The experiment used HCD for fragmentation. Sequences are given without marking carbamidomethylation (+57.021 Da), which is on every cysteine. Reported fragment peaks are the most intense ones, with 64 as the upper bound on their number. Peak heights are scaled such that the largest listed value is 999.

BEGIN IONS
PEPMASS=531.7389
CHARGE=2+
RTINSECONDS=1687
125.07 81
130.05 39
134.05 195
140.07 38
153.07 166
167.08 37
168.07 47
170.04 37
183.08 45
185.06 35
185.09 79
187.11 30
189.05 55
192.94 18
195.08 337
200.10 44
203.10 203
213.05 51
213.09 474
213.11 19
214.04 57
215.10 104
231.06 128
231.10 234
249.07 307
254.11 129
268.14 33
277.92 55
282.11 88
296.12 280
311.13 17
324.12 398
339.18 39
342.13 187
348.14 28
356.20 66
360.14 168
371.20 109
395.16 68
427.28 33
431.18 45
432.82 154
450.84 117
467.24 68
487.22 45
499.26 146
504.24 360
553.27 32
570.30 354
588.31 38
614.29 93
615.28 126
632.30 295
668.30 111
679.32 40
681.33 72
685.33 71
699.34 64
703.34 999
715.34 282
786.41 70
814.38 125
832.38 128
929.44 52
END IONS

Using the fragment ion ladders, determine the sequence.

The precursor ion at m/z 531.7389 carries charge 2+, so its neutral mass is 1061.463 Da.

Starting from water plus a proton (19.018), the y series reads from the C-terminus:
y1 134.05: +115.03 = D
y2 249.07: +115.02 = D
y3 348.14: +99.07 = V
y4 504.24: +156.10 = R
y5 632.30: +128.06 = Q
y6 703.34: +71.04 = A
y7 832.38: +129.04 = E
End of the y ladder to MH+: 230.09 = maybe E + T, or M + V; order not shown

b series, read from the N-terminus, starting from a proton (1.007):
b1 130.05: +129.04 = perhaps E
b2 231.10: +101.05 = T
b3 360.14: +129.04 = E
b4 431.18: +71.04 = A
b6 715.34: +284.16 = maybe Q + R; order not shown
b8 929.44: +214.10 = maybe D + V; order not shown
From the last b ion to the whole peptide (MH+, less water): 115.02 = D

The steps fix (129.04 Da)TEAQRVDD, where a mass stands for residues that they leave open.

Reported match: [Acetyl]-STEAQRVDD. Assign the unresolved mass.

129.04 = [Acetyl]-S (calculated 129.043)
Whole peptide: calculated 1061.463 Da, measured 1061.463.

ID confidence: 0.99
Annotated peaks:
- 134.05: y1 +D
- 249.07: y2 +D
- 348.14: y3 +V
- 504.24: y4 +R
- 632.30: y5 +Q
- 703.34: y6 +A
- 832.38: y7 +E
- 130.05: b1 +[Acetyl]-S
- 231.10: b2 +T
- 360.14: b3 +E
- 431.18: b4 +A
- 715.34: b6 +QR
- 929.44: b8 +VD
- 231.06: y2-H2O
- 487.22: y4-NH3
- 614.29: y5-H2O
- 615.28: y5-NH3
- 685.33: y6-H2O
- 213.09: b2-H2O
- 342.13: b3-H2O
- 203.10: a2
- 187.11: VD-CO internal
- 200.10: AQ internal
- 215.10: VD internal
- 356.20: AQR internal
- 371.20: RVD internal
- 499.26: QRVD internal